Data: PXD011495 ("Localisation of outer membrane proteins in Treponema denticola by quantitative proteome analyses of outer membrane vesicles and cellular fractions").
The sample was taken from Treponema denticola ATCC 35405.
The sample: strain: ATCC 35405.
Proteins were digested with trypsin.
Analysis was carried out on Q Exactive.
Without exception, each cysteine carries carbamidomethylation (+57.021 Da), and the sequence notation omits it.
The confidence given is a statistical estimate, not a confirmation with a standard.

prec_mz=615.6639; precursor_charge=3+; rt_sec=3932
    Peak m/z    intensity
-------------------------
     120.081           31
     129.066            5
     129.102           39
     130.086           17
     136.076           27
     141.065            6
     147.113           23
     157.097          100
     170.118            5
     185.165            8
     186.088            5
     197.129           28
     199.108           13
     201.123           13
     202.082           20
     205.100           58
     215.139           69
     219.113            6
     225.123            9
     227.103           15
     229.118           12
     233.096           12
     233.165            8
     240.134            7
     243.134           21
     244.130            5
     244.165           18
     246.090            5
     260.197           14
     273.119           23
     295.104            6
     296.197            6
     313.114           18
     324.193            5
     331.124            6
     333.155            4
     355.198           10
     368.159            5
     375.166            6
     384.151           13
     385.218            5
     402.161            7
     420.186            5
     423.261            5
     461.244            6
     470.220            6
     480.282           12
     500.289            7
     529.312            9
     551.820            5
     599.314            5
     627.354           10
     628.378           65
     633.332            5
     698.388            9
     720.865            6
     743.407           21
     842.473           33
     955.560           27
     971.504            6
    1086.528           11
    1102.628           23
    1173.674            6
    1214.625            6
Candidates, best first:
- ELVESNAFIVDVREPK (confidence 0.99)
Elemental formula: C82H133N21O27
Precursor mass error: +1.0 ppm
Share of listed intensity explained: 50%
Source protein: Coenzyme A disulfide reductase, putative (TDE_0153, Q73RD6)
Protein positions: 461-476
Species: Treponema denticola
Stretches of unproven order: E1-L2, V3-N6, R13-E14
Ion assignments: imm(F) = 120.081, y1-H2O+ = 129.102, y1-NH3+ = 130.086, y1+ = 147.113, a2+ = 215.139, b2-H2O+ = 225.123, b2+ = 243.134, y2+ = 244.165, internal-SNA = 273.119, internal-ESN-H2O = 313.114, b3-H2O+ = 324.193, internal-ESN = 331.124, internal-NAF = 333.155, y3-H2O+ = 355.198, internal-VRE = 385.218, internal-ESNA = 402.161, internal-SNAF = 420.186, y4+ = 529.312, y9++ = 551.820, y5+ = 628.378, y6+ = 743.407, y7+ = 842.473, y8+ = 955.560, y9+ = 1102.628, y10+ = 1173.674